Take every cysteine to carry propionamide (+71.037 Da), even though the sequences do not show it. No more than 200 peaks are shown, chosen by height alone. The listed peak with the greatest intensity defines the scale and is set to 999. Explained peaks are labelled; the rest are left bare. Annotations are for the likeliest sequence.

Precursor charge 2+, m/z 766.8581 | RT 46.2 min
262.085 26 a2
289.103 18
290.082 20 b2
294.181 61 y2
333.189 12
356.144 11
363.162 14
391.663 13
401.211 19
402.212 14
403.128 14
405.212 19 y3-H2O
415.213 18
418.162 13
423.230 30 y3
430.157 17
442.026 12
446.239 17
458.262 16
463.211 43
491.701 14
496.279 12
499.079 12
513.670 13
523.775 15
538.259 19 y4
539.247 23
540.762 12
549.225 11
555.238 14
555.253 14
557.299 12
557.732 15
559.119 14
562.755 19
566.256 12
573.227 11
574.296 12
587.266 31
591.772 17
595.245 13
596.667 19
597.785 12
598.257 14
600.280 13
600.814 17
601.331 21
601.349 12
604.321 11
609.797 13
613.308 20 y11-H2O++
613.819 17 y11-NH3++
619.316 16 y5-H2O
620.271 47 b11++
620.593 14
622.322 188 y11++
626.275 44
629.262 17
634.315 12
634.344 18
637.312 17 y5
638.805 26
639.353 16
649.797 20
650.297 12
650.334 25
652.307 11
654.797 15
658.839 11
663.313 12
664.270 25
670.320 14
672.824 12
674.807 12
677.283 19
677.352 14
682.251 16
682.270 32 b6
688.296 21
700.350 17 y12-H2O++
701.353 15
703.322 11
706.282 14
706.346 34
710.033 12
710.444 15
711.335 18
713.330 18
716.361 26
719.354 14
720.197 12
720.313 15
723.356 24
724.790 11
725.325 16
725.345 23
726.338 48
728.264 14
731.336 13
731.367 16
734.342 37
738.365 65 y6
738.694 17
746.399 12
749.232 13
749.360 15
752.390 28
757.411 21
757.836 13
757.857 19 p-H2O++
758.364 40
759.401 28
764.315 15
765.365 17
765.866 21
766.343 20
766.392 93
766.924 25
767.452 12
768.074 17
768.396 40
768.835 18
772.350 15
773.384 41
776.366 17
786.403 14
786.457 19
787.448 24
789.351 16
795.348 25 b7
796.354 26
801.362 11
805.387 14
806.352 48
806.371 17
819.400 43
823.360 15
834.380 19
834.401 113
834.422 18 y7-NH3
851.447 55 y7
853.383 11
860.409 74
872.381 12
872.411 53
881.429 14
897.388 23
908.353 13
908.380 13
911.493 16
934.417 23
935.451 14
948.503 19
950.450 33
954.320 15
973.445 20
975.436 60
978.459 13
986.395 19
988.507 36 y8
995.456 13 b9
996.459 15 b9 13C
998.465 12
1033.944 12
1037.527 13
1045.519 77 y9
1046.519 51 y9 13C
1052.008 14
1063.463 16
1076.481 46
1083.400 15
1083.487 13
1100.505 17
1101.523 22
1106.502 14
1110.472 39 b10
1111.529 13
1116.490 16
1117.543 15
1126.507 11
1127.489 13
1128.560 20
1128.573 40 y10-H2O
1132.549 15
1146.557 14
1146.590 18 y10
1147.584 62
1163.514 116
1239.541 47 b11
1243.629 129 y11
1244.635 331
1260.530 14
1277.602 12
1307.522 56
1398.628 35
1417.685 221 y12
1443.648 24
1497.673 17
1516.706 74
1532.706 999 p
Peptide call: DCPTGHLTVDEFK
Confidence: 99%
Runners-up: none
PTMs: only the fixed ones
Molecular formula: C66H101N17O23S
Matched intensity: 38%
Backbone bonds with an ion: 11 of 12
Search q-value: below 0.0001
Source protein: Hippocalcin-like protein 1 (HPCAL1, P37235)
Organism: Homo sapiens
Neutral mass: 1531.702 Da
Residues the ladder does not order: F12-K13

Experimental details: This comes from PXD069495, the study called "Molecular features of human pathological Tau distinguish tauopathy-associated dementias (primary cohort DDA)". Origin (species): Homo sapiens. Peptides were generated by digestion with trypsin. What were the spectra measured on? timsTOF Pro.